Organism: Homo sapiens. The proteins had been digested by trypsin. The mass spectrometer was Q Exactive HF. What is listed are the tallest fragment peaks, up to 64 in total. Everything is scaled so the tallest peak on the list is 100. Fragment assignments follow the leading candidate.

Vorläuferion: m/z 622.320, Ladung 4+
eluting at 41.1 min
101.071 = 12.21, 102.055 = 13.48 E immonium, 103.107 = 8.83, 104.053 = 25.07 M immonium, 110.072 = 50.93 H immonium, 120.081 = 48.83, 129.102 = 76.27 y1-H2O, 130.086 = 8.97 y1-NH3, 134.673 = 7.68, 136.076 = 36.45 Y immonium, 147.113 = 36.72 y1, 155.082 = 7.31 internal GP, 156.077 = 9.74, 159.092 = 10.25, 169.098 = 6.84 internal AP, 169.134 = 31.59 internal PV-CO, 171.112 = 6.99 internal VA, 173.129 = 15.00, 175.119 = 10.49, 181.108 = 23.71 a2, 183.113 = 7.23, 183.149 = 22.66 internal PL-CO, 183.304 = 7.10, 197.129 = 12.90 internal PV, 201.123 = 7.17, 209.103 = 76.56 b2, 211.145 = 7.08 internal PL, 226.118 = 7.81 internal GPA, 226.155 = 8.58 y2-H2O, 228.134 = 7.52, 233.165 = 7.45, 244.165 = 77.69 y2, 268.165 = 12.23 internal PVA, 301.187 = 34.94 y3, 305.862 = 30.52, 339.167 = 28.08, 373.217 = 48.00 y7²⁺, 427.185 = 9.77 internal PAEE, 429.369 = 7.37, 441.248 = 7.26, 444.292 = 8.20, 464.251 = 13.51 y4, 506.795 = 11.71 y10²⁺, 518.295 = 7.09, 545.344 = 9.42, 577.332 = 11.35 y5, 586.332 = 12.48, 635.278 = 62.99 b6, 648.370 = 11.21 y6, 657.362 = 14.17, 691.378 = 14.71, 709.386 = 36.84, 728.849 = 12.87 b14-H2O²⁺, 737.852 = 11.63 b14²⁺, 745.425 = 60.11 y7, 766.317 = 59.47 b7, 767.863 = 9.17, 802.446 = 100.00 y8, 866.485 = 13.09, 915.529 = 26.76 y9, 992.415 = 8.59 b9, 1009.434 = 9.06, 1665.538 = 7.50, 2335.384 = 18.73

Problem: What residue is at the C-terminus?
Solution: Lysine, written K.

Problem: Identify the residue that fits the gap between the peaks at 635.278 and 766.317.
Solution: The residue matching the gap of 131.039 is methionine (M), residue mass 131.040.

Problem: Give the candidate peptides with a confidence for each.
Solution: HAPAEEMPEKPVASPLGPALYGPK
Conf.: 0.90

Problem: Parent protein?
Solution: Proline-rich transmembrane protein 3 (PRRT3, Q5FWE3), residues 77 to 100.

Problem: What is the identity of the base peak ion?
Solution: m/z 802.446 is assigned as y8, that is, the last 8 residues (GPALYGPK), charge 1+.